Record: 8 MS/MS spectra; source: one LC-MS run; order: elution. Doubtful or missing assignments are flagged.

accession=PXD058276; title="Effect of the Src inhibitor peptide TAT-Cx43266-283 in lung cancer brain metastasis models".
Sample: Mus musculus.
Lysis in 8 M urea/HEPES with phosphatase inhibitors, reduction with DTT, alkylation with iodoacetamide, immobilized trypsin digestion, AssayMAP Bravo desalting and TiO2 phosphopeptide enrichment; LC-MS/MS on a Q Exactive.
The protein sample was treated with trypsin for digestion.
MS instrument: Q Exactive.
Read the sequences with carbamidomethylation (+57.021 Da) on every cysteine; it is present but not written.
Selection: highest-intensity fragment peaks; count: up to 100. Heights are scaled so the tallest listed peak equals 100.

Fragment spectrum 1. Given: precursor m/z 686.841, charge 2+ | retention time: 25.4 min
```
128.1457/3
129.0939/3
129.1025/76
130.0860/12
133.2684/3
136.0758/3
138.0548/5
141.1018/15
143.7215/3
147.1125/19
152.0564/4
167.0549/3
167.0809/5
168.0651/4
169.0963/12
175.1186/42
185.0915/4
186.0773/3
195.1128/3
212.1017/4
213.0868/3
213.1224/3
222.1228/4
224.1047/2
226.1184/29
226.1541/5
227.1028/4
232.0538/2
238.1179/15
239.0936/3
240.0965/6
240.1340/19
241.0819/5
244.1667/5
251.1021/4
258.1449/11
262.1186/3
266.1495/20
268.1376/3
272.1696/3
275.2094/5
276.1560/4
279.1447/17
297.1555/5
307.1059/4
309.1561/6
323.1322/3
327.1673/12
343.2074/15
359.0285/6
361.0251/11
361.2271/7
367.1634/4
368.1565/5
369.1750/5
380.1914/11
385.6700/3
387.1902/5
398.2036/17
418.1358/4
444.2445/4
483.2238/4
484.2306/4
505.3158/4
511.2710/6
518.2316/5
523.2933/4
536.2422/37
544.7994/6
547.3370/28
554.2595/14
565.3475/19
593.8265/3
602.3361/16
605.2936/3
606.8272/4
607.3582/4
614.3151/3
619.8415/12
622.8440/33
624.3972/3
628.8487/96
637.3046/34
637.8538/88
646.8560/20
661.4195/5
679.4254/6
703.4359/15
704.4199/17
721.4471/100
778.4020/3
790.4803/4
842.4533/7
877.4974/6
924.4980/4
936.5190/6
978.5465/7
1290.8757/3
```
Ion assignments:
m/z 175.1186: y1 +R
m/z 624.3972: y5
m/z 721.4471: y6 +P
m/z 361.2271: y6++
m/z 169.0963: b2 +AP
m/z 297.1555: b3 +Q
m/z 398.2036: b4 +T
m/z 704.4199: y6-NH3
m/z 877.4974: y8-H3PO4
m/z 978.5465: y9-H3PO4
m/z 602.3361: y11-H3PO4++
m/z 279.1447: b3-H2O
m/z 380.1914: b4-H2O
m/z 554.2595: b6-H3PO4
m/z 141.1018: a2
m/z 637.8538: prec-H3PO4++
m/z 309.1561: int PQT-H2O
m/z 327.1673: int PQT
m/z 547.3370: int PPPVR
Match: APQTSS[Phospho]PPPVRR (near certain)

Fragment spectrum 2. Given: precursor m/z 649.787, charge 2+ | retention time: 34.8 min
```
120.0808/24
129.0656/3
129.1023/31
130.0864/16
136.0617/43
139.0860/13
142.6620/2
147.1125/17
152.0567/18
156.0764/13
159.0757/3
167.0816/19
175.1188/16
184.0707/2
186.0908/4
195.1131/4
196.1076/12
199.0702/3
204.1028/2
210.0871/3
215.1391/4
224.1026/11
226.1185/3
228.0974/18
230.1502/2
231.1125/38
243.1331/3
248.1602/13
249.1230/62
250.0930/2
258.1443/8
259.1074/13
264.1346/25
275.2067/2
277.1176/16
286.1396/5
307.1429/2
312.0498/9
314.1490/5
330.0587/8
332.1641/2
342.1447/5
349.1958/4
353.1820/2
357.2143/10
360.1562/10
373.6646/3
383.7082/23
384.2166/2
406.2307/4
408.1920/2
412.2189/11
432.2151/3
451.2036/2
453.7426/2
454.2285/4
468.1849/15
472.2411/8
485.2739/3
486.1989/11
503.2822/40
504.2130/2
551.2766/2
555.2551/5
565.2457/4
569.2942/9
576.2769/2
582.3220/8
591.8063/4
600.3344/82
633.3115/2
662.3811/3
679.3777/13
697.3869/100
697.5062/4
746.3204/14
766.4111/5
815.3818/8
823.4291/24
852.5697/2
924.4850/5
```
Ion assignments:
m/z 147.1125: y1 +K
m/z 248.1602: y2 +T
m/z 406.2307: y4 +SA
m/z 503.2822: y5 +P
m/z 600.3344: y6 +P
m/z 697.3869: y7 +P
m/z 349.1958: y7++
m/z 277.1176: b2 +EF
m/z 129.1023: y1-H2O
m/z 130.0864: y1-NH3
m/z 230.1502: y2-H2O
m/z 485.2739: y5-H2O
m/z 582.3220: y6-H2O
m/z 679.3777: y7-H2O
m/z 766.4111: y8-H3PO4
m/z 383.7082: y8-H3PO4++
m/z 823.4291: y9-H3PO4
m/z 412.2189: y9-H3PO4++
m/z 924.4850: y10-H3PO4
m/z 259.1074: b2-H2O
m/z 360.1562: b3-H2O
m/z 504.2130: b5-H3PO4
m/z 249.1230: a2
m/z 159.0757: int TG
m/z 195.1131: int PP
m/z 353.1820: int PPSA
m/z 454.2285: int PPSAT
m/z 120.0808: F immonium
Match: EFTGS[Phospho]PPPSATK (near certain)

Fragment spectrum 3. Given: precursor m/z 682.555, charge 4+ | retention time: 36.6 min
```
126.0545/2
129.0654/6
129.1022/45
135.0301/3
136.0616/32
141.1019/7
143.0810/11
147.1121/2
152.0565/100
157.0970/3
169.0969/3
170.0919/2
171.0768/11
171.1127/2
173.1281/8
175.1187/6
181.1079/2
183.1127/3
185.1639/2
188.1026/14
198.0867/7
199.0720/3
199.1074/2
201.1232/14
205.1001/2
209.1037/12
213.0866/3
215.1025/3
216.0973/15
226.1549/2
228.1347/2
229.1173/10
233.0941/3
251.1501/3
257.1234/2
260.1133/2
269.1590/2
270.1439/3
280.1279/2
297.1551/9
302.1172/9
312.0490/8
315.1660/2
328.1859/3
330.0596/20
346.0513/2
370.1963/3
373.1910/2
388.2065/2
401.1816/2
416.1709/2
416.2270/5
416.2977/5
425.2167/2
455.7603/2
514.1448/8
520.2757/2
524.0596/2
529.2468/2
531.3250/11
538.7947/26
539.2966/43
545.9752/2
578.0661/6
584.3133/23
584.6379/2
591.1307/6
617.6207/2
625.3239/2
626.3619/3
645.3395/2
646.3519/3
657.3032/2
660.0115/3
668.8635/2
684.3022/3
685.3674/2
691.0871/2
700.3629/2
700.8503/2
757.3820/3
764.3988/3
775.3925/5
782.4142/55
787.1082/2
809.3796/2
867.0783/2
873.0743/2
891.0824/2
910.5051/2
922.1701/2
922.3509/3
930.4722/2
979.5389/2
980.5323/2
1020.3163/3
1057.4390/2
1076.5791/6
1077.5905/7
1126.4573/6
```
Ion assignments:
m/z 147.1121: y1 +K
m/z 416.2977: y3 +RL
m/z 531.3250: y4 +D
m/z 646.3519: y5 +D
m/z 775.3925: y6 +E
m/z 216.0973: b2 +NT
m/z 315.1660: b3 +V
m/z 129.1022: y1-H2O
m/z 757.3820: y6-H2O
m/z 198.0867: b2-H2O
m/z 199.0720: b2-NH3
m/z 297.1551: b3-H2O
m/z 625.3239: b6-NH3
m/z 188.1026: a2
Match: NTVDLVNTHHLHS[Phospho]SSDDEDDRLK (long shot) or NTVDLVNTHHLHSS[Phospho]SDDEDDRLK (long shot) or NTVDLVNTHHLHSSS[Phospho]DDEDDRLK (long shot) or NTVDLVNT[Phospho]HHLHSSSDDEDDRLK (long shot)
The fragments leave the site open.

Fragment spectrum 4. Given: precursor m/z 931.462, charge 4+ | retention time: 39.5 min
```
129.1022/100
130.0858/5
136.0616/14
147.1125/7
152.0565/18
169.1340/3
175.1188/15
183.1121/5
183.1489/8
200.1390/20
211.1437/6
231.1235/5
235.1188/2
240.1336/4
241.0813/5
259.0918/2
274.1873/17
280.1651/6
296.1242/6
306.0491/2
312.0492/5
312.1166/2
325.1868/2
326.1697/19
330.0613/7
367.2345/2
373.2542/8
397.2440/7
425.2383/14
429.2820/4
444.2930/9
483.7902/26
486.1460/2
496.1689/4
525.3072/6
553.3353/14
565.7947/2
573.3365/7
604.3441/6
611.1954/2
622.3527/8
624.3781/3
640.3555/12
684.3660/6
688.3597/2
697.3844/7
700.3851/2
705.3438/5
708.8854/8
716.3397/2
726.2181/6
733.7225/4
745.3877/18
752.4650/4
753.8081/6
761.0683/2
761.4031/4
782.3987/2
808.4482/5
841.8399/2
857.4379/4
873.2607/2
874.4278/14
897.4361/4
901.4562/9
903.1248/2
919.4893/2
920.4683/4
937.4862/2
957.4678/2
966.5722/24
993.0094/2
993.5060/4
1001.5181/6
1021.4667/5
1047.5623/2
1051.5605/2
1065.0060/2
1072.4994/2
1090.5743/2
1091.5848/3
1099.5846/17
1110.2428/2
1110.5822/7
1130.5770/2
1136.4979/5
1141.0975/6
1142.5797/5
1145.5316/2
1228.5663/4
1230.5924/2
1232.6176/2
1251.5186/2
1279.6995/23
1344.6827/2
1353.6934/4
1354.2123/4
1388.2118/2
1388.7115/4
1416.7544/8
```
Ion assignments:
m/z 147.1125: y1 +K
m/z 697.3844: y6
m/z 966.5722: y8 +IR
m/z 483.7902: y8++
m/z 1279.6995: y11 +PTD
m/z 640.3555: y11++
m/z 1416.7544: y12 +H
m/z 708.8854: y12++
m/z 808.4482: y14++ +AK
m/z 937.4862: y16++ +EE
m/z 1001.5181: y17++ +Q
m/z 1099.5846: y19++ +PV
m/z 903.1248: y23+++
m/z 200.1390: b2 +AK
m/z 525.3072: b5 +PLD
m/z 624.3781: b6 +V
m/z 752.4650: b7 +K
m/z 1344.6827: b12
m/z 957.4678: b25+++
m/z 129.1022: y1-H2O
m/z 130.0858: y1-NH3
m/z 993.0094: y17-NH3++
m/z 1090.5743: y19-H2O++
m/z 1141.0975: y20-H3PO4++
m/z 1353.6934: y24-H3PO4++
m/z 183.1121: b2-NH3
m/z 280.1651: b3-NH3
m/z 901.4562: b8-H2O
m/z 1145.5316: b20-NH3++
m/z 325.1868: int PVQ
m/z 326.1697: int PLD
m/z 425.2383: int PLDV
m/z 553.3353: int PLDVK
m/z 993.5060: y17-NH3++ isotope
Match: AKPLDVKS[Phospho]PEAQT[Phospho]PVQEEAKHPTDIRPPEQVK (near certain)

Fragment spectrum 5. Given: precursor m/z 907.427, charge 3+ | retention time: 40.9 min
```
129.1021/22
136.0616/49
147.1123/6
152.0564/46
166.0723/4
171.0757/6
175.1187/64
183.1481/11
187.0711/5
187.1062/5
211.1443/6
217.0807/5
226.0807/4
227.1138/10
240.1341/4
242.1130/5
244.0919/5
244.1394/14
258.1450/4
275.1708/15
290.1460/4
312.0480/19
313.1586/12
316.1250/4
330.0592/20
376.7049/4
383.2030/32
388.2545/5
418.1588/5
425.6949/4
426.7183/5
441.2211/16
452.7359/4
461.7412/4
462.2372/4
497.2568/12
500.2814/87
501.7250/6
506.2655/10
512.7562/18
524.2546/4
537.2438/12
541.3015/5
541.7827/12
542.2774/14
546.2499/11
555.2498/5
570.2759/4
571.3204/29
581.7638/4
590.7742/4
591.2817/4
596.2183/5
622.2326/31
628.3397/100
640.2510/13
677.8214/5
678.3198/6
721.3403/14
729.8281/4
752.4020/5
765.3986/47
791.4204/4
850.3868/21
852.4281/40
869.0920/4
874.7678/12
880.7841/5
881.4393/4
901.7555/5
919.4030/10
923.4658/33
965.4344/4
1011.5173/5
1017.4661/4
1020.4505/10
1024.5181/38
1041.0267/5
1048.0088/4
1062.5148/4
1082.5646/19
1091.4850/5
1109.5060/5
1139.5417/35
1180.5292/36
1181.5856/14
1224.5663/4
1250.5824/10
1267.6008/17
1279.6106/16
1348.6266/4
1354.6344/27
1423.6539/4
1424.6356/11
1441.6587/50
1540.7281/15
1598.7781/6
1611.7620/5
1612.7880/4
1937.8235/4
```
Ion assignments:
m/z 175.1187: y1 +R
m/z 290.1460: y2 +D
m/z 500.2814: y4 +PL
m/z 571.3204: y5 +A
m/z 628.3397: y6 +G
m/z 765.3986: y7 +H
m/z 383.2030: y7++
m/z 852.4281: y8 +S
m/z 426.7183: y8++
m/z 923.4658: y9 +A
m/z 462.2372: y9++
m/z 1024.5181: y10 +T
m/z 512.7562: y10++
m/z 1139.5417: y11 +D
m/z 570.2759: y11++
m/z 1267.6008: y12 +Q
m/z 1354.6344: y13 +S
m/z 677.8214: y13++
m/z 1441.6587: y14 +S
m/z 721.3403: y14++
m/z 1540.7281: y15 +V
m/z 1611.7620: y16 +A
m/z 1041.0267: y21++
m/z 244.1394: b2 +SR
m/z 640.2510: b5 +S[Phospho]QT
m/z 850.3868: b7 +PL
m/z 425.6949: b7++
m/z 1109.5060: b10 +STA
m/z 555.2498: b10++
m/z 1180.5292: b11 +A
m/z 590.7742: b11++
m/z 1279.6106: b12 +V
m/z 1250.5824: y12-NH3
m/z 1423.6539: y14-H2O
m/z 1424.6356: y14-NH3
m/z 227.1138: b2-NH3
m/z 313.1586: b3-H3PO4
m/z 441.2211: b4-H3PO4
m/z 622.2326: b5-H2O
m/z 752.4020: b7-H3PO4
m/z 376.7049: b7-H3PO4++
m/z 919.4030: b8-H2O
m/z 1020.4505: b9-H2O
m/z 1011.5173: b10-H3PO4
m/z 1091.4850: b10-H2O
m/z 506.2655: b10-H3PO4++
m/z 546.2499: b10-H2O++
m/z 1082.5646: b11-H3PO4
m/z 541.7827: b11-H3PO4++
m/z 581.7638: b11-H2O++
m/z 1348.6266: b13-H2O
m/z 1598.7781: b16-H3PO4
m/z 874.7678: prec-H3PO4+++
m/z 901.7555: prec-NH3+++
m/z 183.1481: int PL-CO
m/z 187.1062: int VS
m/z 211.1443: int PL
m/z 217.0807: int DT
m/z 240.1341: int AVS-H2O
m/z 244.0919: int QD
m/z 258.1450: int AVS
m/z 418.1588: int SSQD
m/z 678.3198: y13++ isotope
Match: SRS[Phospho]QTPLSTAAVSSQDTASHGAPLDR (near certain)

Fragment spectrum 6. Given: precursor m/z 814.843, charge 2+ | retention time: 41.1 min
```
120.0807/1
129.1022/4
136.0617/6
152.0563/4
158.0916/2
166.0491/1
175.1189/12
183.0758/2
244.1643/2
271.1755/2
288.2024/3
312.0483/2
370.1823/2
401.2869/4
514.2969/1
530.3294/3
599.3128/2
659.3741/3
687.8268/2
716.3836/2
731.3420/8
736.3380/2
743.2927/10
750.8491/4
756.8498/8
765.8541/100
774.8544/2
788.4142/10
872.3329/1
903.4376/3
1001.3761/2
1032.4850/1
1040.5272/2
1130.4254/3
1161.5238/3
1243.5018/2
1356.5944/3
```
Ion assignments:
m/z 175.1189: y1 +R
m/z 288.2024: y2 +L
m/z 401.2869: y3 +L
m/z 530.3294: y4 +E
m/z 659.3741: y5 +E
m/z 788.4142: y6 +E
m/z 903.4376: y7 +D
m/z 1032.4850: y8 +E
m/z 1161.5238: y9 +E
m/z 687.8268: y11++ +GR
m/z 731.3420: y12++ +S
m/z 158.0916: y1-NH3
m/z 271.1755: y2-NH3
m/z 370.1823: b4-H3PO4
m/z 743.2927: b7-H3PO4
m/z 872.3329: b8-H3PO4
m/z 1001.3761: b9-H3PO4
m/z 1130.4254: b10-H3PO4
m/z 1243.5018: b11-H3PO4
m/z 1356.5944: b12-H3PO4
m/z 765.8541: prec-H3PO4++
Match: S[Phospho]SGREEDEEELLR (very likely) or SS[Phospho]GREEDEEELLR (long shot)
The fragments leave the site open.

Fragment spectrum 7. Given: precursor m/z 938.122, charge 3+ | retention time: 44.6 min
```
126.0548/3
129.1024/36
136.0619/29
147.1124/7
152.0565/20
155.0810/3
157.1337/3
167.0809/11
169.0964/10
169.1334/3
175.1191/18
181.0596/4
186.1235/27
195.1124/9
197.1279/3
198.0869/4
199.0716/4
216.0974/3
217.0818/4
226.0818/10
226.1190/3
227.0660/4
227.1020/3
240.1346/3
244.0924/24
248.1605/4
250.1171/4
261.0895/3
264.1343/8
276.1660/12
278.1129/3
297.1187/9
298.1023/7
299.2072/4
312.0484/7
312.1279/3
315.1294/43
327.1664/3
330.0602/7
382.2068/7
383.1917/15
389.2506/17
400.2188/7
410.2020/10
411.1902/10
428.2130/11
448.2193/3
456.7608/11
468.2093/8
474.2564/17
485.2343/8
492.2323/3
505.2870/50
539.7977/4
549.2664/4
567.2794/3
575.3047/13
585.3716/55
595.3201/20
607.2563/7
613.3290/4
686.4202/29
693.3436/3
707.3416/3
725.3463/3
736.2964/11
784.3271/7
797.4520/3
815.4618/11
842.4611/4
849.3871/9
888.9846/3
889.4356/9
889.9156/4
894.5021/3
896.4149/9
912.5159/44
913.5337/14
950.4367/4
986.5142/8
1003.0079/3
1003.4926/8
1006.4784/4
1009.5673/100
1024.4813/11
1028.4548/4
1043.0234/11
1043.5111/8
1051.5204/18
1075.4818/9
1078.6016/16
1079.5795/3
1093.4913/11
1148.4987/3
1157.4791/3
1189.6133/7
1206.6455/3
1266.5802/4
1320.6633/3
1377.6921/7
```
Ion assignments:
m/z 175.1191: y1 +R
m/z 276.1660: y2 +T
m/z 389.2506: y3 +L
m/z 585.3716: y5 +PV
m/z 686.4202: y6 +T
m/z 815.4618: y7 +E
m/z 912.5159: y8 +P
m/z 456.7608: y8++
m/z 1009.5673: y9 +P
m/z 505.2870: y9++
m/z 244.0924: b2 +QD
m/z 315.1294: b3 +A
m/z 428.2130: b4 +I
m/z 485.2343: b5 +G
m/z 613.3290: b6 +K
m/z 186.1235: y3-H2O++
m/z 797.4520: y7-H2O
m/z 894.5021: y8-H2O
m/z 539.7977: y10-H3PO4++
m/z 1206.6455: y11-H3PO4
m/z 1003.0079: y20-H3PO4++
m/z 1051.5204: y21-H3PO4++
m/z 226.0818: b2-H2O
m/z 227.0660: b2-NH3
m/z 297.1187: b3-H2O
m/z 298.1023: b3-NH3
m/z 410.2020: b4-H2O
m/z 411.1902: b4-NH3
m/z 468.2093: b5-NH3
m/z 595.3201: b6-H2O
m/z 216.0974: a2
m/z 400.2188: a4
m/z 169.1334: int PV-CO
m/z 195.1124: int PP
m/z 197.1279: int PV
m/z 227.1020: int PE
m/z 299.2072: int IGK
m/z 567.2794: int PPPSST
Match: QDAIGKPPPSSTSAGNQS[Phospho]PPETPVLTR (near certain)

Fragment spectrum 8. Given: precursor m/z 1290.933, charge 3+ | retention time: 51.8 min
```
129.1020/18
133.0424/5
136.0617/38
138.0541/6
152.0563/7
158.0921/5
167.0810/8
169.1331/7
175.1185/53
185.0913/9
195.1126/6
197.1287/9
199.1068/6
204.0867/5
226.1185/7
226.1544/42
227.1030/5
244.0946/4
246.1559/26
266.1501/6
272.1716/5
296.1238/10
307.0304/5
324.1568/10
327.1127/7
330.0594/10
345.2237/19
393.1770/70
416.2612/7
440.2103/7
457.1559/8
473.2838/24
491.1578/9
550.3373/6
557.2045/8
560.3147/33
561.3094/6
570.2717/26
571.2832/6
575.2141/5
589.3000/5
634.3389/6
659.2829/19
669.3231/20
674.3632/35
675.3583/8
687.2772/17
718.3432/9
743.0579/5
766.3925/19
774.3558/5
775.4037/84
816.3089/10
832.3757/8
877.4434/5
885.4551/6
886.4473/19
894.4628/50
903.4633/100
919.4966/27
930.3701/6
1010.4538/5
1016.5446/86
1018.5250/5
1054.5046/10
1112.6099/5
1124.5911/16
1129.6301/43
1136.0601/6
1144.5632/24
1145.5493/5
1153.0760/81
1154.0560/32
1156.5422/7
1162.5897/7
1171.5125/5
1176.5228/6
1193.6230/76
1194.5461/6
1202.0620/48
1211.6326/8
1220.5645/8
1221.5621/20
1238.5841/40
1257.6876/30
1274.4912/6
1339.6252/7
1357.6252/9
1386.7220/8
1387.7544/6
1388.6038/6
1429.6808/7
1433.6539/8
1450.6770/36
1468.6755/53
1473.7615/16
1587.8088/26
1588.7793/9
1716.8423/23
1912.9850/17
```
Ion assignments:
m/z 175.1185: y1 +R
m/z 246.1559: y2 +A
m/z 345.2237: y3 +V
m/z 416.2612: y4 +A
m/z 473.2838: y5 +G
m/z 560.3147: y6 +S
m/z 674.3632: y7 +N
m/z 775.4037: y8 +T
m/z 903.4633: y9 +Q
m/z 1016.5446: y10 +L
m/z 1129.6301: y11 +L
m/z 1257.6876: y12 +Q
m/z 1386.7220: y13 +E
m/z 1473.7615: y14 +S
m/z 1587.8088: y15 +N
m/z 1716.8423: y16 +E
m/z 1912.9850: y18 +PV
m/z 1202.0620: y22++
m/z 575.2141: b5
m/z 1468.6755: b13
m/z 158.0921: y1-NH3
m/z 885.4551: y9-H2O
m/z 1112.6099: y11-NH3
m/z 1153.0760: y22-H3PO4++
m/z 557.2045: b5-H2O
m/z 440.2103: b8-H2O++
m/z 1221.5621: b11-H2O
m/z 1450.6770: b13-H2O
m/z 774.3558: b14-H2O++
m/z 167.0810: int PS-H2O
m/z 169.1331: int PV-CO
m/z 185.0913: int PS
m/z 195.1126: int PP
m/z 197.1287: int PV
m/z 199.1068: int TP
m/z 226.1185: int QP
m/z 226.1544: int PK
m/z 227.1030: int PE
m/z 244.0946: int QD
m/z 324.1568: int PPE
m/z 550.3373: int PKPVQ
m/z 570.2717: int PSCPK
m/z 669.3231: int PVQDTQ
m/z 687.2772: int PPES[Phospho]PV
m/z 133.0424: C(cam) immonium
Match: ETPSCPKPVQDTQPPES[Phospho]PVENSEQLLQTNSGAVAR (near certain)